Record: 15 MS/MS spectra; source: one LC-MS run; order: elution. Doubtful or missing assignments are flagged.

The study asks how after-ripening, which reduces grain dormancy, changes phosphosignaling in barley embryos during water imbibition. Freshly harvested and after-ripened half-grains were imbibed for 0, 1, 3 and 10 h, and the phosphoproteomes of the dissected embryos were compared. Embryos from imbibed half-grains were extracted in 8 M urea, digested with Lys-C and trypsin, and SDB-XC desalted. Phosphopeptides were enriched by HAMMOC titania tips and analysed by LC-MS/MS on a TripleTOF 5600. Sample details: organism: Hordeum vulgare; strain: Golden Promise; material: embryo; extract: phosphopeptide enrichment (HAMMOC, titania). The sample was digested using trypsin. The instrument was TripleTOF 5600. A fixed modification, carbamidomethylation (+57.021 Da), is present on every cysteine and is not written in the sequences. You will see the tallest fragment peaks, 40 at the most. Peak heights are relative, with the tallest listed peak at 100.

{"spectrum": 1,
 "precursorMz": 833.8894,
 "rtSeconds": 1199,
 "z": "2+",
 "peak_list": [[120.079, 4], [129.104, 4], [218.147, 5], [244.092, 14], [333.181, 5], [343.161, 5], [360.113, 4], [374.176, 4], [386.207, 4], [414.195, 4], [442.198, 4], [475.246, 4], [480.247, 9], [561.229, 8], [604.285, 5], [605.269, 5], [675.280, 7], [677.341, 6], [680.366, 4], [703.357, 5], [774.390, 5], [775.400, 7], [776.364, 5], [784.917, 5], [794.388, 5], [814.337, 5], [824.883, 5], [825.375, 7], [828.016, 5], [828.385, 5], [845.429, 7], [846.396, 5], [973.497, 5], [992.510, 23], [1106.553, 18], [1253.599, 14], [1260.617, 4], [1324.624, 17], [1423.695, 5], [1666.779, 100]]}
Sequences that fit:
1) ENVAAMADAMSCRLK - good, 90%
Explained peaks: 244.092: b2 | 343.161: b3 | 414.195: b4 | 794.388: y6 | 824.883: precursor-H2O(2+) | 825.375: precursor-NH3(2+) | 1253.599: y11 | 1324.624: y12 | 1423.695: y13 | 1666.779: precursor

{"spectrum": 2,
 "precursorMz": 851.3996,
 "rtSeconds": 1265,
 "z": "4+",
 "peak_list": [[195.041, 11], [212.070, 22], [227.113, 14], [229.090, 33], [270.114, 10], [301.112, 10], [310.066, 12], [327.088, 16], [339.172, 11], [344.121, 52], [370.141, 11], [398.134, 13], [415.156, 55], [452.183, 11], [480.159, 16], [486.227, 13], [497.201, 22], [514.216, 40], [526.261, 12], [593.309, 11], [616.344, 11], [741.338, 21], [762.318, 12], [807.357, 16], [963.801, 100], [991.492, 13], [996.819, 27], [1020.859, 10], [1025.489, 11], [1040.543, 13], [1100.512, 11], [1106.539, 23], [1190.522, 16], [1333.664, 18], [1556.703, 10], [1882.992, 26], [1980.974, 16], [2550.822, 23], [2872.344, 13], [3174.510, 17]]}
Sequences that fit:
1) NNDAVPEVGKGENSSSQGEAVVQHEVNHDLDK - tentative, 60%
Explained peaks: 212.070: b2-NH3 | 229.090: b2 | 327.088: b3-NH3 | 344.121: b3 | 398.134: b4-NH3 | 415.156: b4 | 497.201: b5-NH3 | 514.216: b5 | 741.338: y6 | 963.801: y27(3+) | 996.819: y28(3+) | 1106.539: y9 | 1333.664: y11 | 2872.344: y27-NH3 | 3174.510: y30

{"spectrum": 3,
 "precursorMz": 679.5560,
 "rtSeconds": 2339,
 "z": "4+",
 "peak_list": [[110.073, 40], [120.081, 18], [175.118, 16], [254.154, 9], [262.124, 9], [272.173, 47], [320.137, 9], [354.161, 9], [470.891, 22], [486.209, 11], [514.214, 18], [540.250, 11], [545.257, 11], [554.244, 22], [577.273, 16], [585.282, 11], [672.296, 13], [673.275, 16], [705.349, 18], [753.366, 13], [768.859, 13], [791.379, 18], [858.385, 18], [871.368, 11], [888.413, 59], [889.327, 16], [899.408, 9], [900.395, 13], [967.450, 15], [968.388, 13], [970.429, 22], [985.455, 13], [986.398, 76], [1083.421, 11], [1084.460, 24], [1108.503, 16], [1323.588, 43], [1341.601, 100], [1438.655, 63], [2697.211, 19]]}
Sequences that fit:
1) FNDHVSAQAHFSPPPPPSEFSS[Phospho]PR - good, 85%
2) FNDHVSAQAHFSPPPPPSEFS[Phospho]SPR - speculative, 10%
Explained peaks (top candidate): 110.073: Imm-H | 120.081: Imm-F | 175.118: y1 | 272.173: y2 | 486.209: a4 | 514.214: b4 | 545.257: b10-H2O(2+) | 554.244: b10(2+) | 577.273: b16(3+) | 673.275: y5 | 791.379: y7-H3PO4 | 888.413: y8-H3PO4 | 899.408: b8 | 900.395: y16-NH3(2+) | 968.388: y8-H2O | 970.429: b9 | 985.455: y9-H3PO4 | 986.398: y8 | 1323.588: b12-H2O | 1341.601: b12 | 1438.655: b13

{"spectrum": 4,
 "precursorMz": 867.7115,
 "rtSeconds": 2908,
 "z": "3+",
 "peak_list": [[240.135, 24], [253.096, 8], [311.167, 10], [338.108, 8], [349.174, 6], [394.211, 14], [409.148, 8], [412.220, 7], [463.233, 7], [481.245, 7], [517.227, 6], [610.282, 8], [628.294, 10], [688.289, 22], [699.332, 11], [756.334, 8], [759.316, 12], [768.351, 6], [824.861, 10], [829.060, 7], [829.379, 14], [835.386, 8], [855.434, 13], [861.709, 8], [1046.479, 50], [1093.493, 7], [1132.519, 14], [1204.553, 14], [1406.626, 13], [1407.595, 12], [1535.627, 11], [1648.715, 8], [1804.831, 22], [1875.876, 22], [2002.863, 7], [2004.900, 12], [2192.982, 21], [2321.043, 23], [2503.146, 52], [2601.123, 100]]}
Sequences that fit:
1) S[Phospho]IGATSEAGVIESDSASSLAHSDSDK - firm, 99%
Explained peaks: 240.135: b3-H3PO4 | 253.096: a2 | 311.167: b4-H3PO4 | 338.108: b3 | 349.174: y3 | 409.148: b4 | 412.220: b5-H3PO4 | 628.294: b7-H3PO4 | 688.289: y6 | 699.332: b8-H3PO4 | 759.316: y7 | 824.861: y16(2+) | 855.434: b10-H3PO4 | 861.709: precursor-H2O(3+) | 1046.479: y10 | 1132.519: y23(2+) | 1204.553: y12 | 1406.626: y14 | 1535.627: y15 | 1648.715: y16 | 1804.831: y18 | 1875.876: y19 | 2004.900: y20 | 2192.982: y22 | 2321.043: y24 | 2601.123: precursor

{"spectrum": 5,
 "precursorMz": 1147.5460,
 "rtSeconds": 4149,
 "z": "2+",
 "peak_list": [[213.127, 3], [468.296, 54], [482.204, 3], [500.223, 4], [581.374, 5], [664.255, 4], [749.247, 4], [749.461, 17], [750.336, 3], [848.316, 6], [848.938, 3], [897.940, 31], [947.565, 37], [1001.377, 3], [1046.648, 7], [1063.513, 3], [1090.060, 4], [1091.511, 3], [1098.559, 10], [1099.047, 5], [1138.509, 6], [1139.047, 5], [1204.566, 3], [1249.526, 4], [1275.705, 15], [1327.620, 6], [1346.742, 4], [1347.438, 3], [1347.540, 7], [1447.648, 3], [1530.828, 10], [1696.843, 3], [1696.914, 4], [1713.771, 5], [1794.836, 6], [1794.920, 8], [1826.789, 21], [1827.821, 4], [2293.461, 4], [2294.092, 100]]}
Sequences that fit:
1) [Acetyl]-AANSNPS[Phospho]PSAGGDVPTPALPPVR - good, 90%
Explained peaks: 468.296: y4 | 482.204: b5-H2O | 581.374: y5 | 749.461: y7 | 848.938: y18-H3PO4(2+) | 897.940: y18(2+) | 947.565: y9 | 1001.377: b10-H2O | 1046.648: y10 | 1098.559: precursor-H3PO4(2+) | 1139.047: precursor-NH3(2+) | 1249.526: b14-H3PO4 | 1275.705: y13 | 1346.742: y14 | 1347.540: b14 | 1447.648: b16-H3PO4 | 1530.828: y16 | 1696.914: y18-H3PO4 | 1826.789: b19 | 2294.092: precursor

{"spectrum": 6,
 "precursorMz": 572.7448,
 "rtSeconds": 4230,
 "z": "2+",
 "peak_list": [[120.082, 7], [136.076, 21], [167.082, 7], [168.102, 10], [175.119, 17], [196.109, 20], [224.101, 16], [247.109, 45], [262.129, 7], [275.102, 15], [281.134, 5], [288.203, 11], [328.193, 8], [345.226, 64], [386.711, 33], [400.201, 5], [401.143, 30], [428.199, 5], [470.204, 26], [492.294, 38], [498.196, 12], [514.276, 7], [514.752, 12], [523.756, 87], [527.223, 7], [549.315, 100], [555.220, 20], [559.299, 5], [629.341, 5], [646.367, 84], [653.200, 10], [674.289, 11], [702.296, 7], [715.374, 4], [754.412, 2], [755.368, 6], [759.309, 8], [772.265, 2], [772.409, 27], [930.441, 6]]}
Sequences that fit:
1) [Gln->pyro-Glu]-QYGS[Phospho]PGFGLR - firm, 99%
Explained peaks: 120.082: Imm-F | 136.076: Imm-Y | 175.119: y1 | 247.109: a2 | 275.102: b2 | 288.203: y2 | 345.226: y3 | 386.711: y8-H3PO4(2+) | 401.143: b4-H3PO4 | 492.294: y4 | 498.196: b5-H3PO4 | 523.756: precursor-H3PO4(2+) | 549.315: y5 | 555.220: b6-H3PO4 | 629.341: y6-NH3 | 646.367: y6 | 653.200: b6 | 702.296: b7-H3PO4 | 759.309: b8-H3PO4 | 772.409: y8-H3PO4

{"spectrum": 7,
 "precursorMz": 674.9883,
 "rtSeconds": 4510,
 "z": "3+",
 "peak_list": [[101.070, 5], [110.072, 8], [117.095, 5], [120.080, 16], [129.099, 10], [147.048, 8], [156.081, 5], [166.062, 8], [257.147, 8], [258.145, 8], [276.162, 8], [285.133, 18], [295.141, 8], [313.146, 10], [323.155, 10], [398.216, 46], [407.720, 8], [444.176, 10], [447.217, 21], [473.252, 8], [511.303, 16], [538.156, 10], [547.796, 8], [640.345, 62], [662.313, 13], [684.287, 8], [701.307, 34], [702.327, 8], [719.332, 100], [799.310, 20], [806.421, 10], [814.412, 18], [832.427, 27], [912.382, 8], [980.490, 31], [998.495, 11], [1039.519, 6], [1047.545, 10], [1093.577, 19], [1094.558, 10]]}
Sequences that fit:
1) FHLLEPS[Phospho]SSLLGSQGNEK - speculative, 35%
2) FHLLEPSS[Phospho]SLLGSQGNEK - speculative, 30%
3) FHLLEPSSS[Phospho]LLGSQGNEK - speculative, 25%
Explained peaks (top candidate): 101.070: Imm-Q | 110.072: Imm-H | 120.080: Imm-F | 258.145: y2-H2O | 285.133: b2 | 398.216: b3 | 447.217: y4 | 473.252: y9(2+) | 511.303: b4 | 640.345: b5 | 662.313: y6 | 719.332: y7 | 806.421: b7-H3PO4 | 814.412: y8-H2O | 832.427: y8 | 980.490: b9-H3PO4 | 1093.577: b10-H3PO4

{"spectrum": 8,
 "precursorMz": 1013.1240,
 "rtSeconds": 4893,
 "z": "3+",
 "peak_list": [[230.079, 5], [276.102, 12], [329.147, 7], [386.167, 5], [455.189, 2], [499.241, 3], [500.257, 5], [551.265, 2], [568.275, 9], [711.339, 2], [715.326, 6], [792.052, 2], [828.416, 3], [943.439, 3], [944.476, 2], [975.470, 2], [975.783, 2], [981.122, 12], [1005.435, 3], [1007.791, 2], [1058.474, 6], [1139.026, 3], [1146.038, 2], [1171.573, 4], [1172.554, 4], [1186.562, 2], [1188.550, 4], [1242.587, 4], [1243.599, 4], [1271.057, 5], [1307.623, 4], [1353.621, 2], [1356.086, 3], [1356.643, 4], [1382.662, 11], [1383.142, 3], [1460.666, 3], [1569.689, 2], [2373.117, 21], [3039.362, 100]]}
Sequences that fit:
1) NDVGLS[Phospho]PPNYSAGVQSEALDDLSQSHEK - good, 85%
Explained peaks: 230.079: b2 | 329.147: b3 | 386.167: b4 | 568.275: b6-H3PO4 | 715.326: y6 | 828.416: y7 | 943.439: y8 | 1058.474: y9 | 1171.573: y10 | 1186.562: y22(2+) | 1242.587: y11 | 1243.599: y11 13C | 1353.621: b14-H3PO4 | 1569.689: y14-NH3

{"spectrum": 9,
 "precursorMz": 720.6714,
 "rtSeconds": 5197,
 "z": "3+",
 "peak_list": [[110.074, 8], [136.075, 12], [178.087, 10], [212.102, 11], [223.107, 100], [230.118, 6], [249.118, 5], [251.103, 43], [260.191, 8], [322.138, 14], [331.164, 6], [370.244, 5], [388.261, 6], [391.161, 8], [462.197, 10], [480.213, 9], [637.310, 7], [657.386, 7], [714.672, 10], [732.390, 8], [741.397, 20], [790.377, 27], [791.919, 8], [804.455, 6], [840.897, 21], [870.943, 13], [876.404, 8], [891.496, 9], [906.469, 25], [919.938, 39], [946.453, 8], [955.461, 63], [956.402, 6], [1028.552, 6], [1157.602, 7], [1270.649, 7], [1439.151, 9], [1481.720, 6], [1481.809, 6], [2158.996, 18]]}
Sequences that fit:
1) SYASATPNLEHSFS[Phospho]SIQLK - tentative, 60%
2) SYASATPNLEHSFSS[Phospho]IQLK - speculative, 35%
Explained peaks (top candidate): 110.074: Imm-H | 136.075: Imm-Y | 212.102: int PN | 223.107: a2 | 251.103: b2 | 322.138: b3 | 331.164: int ASAT | 370.244: y3-H2O | 388.261: y3 | 391.161: b4-H2O | 462.197: b5-H2O | 480.213: b5 | 637.310: y17(3+) | 657.386: y6-H3PO4 | 714.672: precursor-H2O(3+) | 741.397: y13-H3PO4(2+) | 790.377: y13(2+) | 791.919: y14-H3PO4(2+) | 804.455: y7-H3PO4 | 840.897: y14(2+) | 870.943: y16-H3PO4(2+) | 891.496: y8-H3PO4 | 906.469: y17-H3PO4(2+) | 919.938: y16(2+) | 946.453: y17-H2O(2+) | 955.461: y17(2+) | 1028.552: y9-H3PO4 | 1157.602: y10-H3PO4

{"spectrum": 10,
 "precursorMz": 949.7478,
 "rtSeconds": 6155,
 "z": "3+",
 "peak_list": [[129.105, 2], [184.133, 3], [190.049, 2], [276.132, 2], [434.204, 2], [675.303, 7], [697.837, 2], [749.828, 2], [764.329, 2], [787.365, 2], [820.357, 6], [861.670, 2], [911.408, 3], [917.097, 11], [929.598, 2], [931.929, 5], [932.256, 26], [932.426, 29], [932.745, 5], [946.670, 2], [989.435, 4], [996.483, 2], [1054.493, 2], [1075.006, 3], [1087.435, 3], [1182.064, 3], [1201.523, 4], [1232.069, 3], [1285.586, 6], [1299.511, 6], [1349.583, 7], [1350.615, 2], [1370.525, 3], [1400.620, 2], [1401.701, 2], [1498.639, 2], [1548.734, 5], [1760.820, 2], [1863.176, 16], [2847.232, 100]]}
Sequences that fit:
1) AFGASSAGDRS[Phospho]PDAKPM[Oxidation]GLDAQTSEER - fair, 80%
2) AFGASS[Phospho]AGDRSPDAKPM[Oxidation]GLDAQTSEER - speculative, 5%
Explained peaks (top candidate): 276.132: b3 | 434.204: b5 | 675.303: y12(2+) | 749.828: b15(2+) | 764.329: b9 | 917.097: precursor-H3PO4(3+) | 989.435: b11-H3PO4 | 1087.435: b11 | 1201.523: b13-H3PO4 | 1299.511: b13 | 1349.583: y12 | 1370.525: b14 | 1498.639: b15 | 1548.734: y14 | 1760.820: y16 | 2847.232: precursor

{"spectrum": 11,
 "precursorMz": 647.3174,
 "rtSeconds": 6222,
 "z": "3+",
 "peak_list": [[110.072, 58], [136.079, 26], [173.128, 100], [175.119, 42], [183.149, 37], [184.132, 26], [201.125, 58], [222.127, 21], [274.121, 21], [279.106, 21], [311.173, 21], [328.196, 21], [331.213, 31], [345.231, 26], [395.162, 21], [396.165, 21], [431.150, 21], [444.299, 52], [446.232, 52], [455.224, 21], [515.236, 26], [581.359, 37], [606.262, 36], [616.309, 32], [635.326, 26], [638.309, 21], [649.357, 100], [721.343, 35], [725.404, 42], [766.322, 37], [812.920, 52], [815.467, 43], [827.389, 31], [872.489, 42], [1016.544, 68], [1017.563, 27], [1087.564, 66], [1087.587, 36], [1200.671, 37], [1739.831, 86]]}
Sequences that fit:
1) SISS[Phospho]STPIAGSGPHHVGLR - speculative, 35%
2) SIS[Phospho]SSTPIAGSGPHHVGLR - speculative, 30%
3) SISSS[Phospho]TPIAGSGPHHVGLR - speculative, 15%
4) SISSST[Phospho]PIAGSGPHHVGLR - speculative, 15%
Explained peaks (top candidate): 110.072: Imm-H | 173.128: a2 | 175.119: y1 | 201.125: b2 | 328.196: y3-NH3 | 345.231: y3 | 444.299: y4 | 581.359: y5 | 649.357: y13(2+) | 815.467: y7 | 872.489: y8 | 1016.544: y10 | 1087.587: y11 | 1200.671: y12 | 1739.831: y17

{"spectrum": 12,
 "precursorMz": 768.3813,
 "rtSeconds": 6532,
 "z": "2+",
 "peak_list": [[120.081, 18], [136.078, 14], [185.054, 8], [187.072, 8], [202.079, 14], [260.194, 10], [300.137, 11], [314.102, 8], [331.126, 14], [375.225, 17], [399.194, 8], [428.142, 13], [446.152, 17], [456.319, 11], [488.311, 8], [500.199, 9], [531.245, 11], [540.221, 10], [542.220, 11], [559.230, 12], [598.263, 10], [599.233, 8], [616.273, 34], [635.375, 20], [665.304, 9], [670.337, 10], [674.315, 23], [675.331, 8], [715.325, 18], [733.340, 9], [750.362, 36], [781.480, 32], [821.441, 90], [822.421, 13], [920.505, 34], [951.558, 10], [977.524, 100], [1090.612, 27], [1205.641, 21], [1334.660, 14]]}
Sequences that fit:
1) SNEDLGVGEFLDLK - firm, 99%
Explained peaks: 120.081: Imm-F | 185.054: b2-NH3 | 187.072: int GE | 202.079: b2 | 260.194: y2 | 314.102: b3-NH3 | 331.126: b3 | 375.225: y3 | 428.142: b4-H2O | 446.152: b4 | 488.311: y4 | 542.220: b5-NH3 | 559.230: b5 | 599.233: b6-NH3 | 635.375: y5 | 715.325: b7 | 821.441: y7 | 920.505: y8 | 977.524: y9 | 1090.612: y10 | 1205.641: y11 | 1334.660: y12

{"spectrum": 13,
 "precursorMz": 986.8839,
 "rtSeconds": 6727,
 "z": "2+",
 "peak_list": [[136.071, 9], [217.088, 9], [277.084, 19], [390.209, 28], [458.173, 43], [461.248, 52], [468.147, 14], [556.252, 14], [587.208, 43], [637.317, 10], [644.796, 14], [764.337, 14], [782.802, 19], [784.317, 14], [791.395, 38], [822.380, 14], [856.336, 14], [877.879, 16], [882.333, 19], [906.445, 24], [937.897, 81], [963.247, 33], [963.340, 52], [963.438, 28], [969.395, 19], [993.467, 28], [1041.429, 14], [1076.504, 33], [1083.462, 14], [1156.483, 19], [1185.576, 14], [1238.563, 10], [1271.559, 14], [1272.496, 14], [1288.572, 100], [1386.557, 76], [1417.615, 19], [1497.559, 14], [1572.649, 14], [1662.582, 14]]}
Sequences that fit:
1) FYM[Oxidation]EPDT[Phospho]SDSGSVASGAR - good, 85%
Explained peaks: 277.084: int M[Oxidation]E | 390.209: y4 | 458.173: b3 | 461.248: y5 | 587.208: b4 | 644.796: y14-H3PO4(2+) | 791.395: y9 | 882.333: b7-H3PO4 | 906.445: y10 | 937.897: precursor-H3PO4(2+) | 993.467: y11 | 1076.504: y12-H3PO4 | 1156.483: y12-H2O | 1272.496: y13-NH3 | 1288.572: y14-H3PO4 | 1386.557: y14 | 1417.615: y15-H3PO4 | 1497.559: y15-H2O

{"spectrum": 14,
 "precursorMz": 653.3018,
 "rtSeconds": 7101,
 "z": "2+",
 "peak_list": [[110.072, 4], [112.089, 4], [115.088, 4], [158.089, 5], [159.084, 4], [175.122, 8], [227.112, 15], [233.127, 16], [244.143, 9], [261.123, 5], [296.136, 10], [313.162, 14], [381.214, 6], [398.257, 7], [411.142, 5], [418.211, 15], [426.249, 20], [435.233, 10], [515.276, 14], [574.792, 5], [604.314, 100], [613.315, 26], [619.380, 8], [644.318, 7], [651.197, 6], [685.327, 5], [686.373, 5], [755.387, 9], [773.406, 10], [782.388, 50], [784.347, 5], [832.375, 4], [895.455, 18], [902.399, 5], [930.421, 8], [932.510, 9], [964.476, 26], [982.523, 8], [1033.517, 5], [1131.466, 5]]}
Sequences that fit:
1) SRS[Phospho]LPYSPYR - firm, 98%
Explained peaks: 112.089: Imm-R-NH3 | 175.122: y1 | 227.112: b2-NH3 | 244.143: b2 | 261.123: int PY | 313.162: b3-H3PO4 | 411.142: b3 | 418.211: y3-NH3 | 426.249: b4-H3PO4 | 435.233: y3 | 604.314: precursor-H3PO4(2+) | 685.327: y5 | 686.373: b6-H3PO4 | 773.406: b7-H3PO4 | 782.388: y6 | 784.347: b6 | 895.455: y7 | 964.476: y8-H3PO4 | 1033.517: b9-H3PO4 | 1131.466: b9

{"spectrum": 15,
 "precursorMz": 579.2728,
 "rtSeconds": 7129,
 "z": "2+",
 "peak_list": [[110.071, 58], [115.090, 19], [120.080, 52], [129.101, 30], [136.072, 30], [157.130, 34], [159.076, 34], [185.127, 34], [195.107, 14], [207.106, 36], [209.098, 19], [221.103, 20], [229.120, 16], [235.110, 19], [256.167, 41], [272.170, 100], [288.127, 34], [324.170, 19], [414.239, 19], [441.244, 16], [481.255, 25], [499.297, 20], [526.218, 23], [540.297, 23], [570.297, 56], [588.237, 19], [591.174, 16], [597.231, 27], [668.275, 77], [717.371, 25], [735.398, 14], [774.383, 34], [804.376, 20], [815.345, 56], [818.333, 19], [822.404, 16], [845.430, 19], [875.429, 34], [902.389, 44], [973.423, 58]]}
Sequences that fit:
1) ALASFAASS[Phospho]PR - good, 90%
2) ALASFAAS[Phospho]SPR - speculative, 5%
Explained peaks (top candidate): 120.080: Imm-F | 159.076: int AS | 185.127: b2 | 235.110: int SF | 256.167: b3 | 272.170: y2 | 570.297: y6-H3PO4 | 597.231: y5 | 668.275: y6 | 717.371: y7-H3PO4 | 815.345: y7 | 875.429: y9-H3PO4 | 902.389: y8 | 973.423: y9